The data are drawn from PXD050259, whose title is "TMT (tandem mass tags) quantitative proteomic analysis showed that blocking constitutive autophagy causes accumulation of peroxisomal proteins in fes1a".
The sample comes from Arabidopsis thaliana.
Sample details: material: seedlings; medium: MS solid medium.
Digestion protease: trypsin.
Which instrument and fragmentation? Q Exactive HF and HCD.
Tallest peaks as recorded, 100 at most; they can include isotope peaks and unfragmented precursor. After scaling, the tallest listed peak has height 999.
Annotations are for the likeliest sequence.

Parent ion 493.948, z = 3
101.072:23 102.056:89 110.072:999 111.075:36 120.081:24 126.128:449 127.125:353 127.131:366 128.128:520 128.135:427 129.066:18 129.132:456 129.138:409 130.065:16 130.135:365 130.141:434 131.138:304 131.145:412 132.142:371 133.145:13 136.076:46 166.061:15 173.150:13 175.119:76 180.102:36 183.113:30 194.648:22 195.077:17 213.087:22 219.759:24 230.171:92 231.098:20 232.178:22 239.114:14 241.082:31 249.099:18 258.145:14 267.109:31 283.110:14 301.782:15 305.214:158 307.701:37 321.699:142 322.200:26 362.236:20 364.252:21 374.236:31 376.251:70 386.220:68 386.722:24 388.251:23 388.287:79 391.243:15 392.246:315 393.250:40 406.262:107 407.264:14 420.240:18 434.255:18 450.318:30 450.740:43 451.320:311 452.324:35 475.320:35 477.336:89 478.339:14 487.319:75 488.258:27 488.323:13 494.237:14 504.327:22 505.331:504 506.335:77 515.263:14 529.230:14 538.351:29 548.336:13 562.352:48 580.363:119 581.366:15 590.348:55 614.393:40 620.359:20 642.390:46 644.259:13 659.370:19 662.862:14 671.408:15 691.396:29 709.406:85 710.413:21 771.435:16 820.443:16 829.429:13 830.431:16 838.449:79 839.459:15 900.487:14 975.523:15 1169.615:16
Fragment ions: 451.320 = y1 +K(+304.21), 580.363 = y2 +E, 709.406 = y3 +E, 838.449 = y4 +E, 488.258 = y5 2+ +H, 392.246 = b1 +(+304.21)-S, 505.331 = b2 +L, 642.390 = b3 +H, 321.699 = b3 2+, 771.435 = b4 +E, 386.220 = b4 2+, 450.740 = b5 2+ +E, 515.263 = b6 2+ +E, 562.352 = y2-H2O, 691.396 = y3-H2O, 820.443 = y4-H2O, 487.319 = b2-H2O, 364.252 = a1, 477.336 = a2, 614.393 = a3, 239.114 = int HE-CO, 249.099 = int HE-H2O, 267.109 = int HE, 102.056 = imm(E), 110.072 = imm(H), 305.214 = whole tag, 126.128 = reporter ion, 127.125 = reporter ion, 127.131 = reporter ion, 128.128 = reporter ion, 128.135 = reporter ion, 129.132 = reporter ion, 129.138 = reporter ion, 130.135 = reporter ion, 130.141 = reporter ion, 131.138 = reporter ion, 131.145 = reporter ion, 132.142 = reporter ion, 133.145 = reporter ion, 111.075 = imm(H) isotope, 322.200 = b3 2+ isotope, 386.722 = b4 2+ isotope, 393.250 = b1 isotope, 452.324 = y1 isotope, 478.339 = a2 isotope, 488.323 = b2-H2O isotope, 506.335 = b2 isotope, 581.366 = y2 isotope, 710.413 = y3 isotope, 839.459 = y4 isotope
Candidate sequences:
1. (+304.21)-SLHEEEK(+304.21) (confidence 99%)
Modifications: a TMTpro tag on the N-terminus and a TMTpro tag on K7; Formula: C52[13C]14H108N12[15N]4O21; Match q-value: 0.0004; Neutral mass: 1478.822 Da; Order taken from the database: none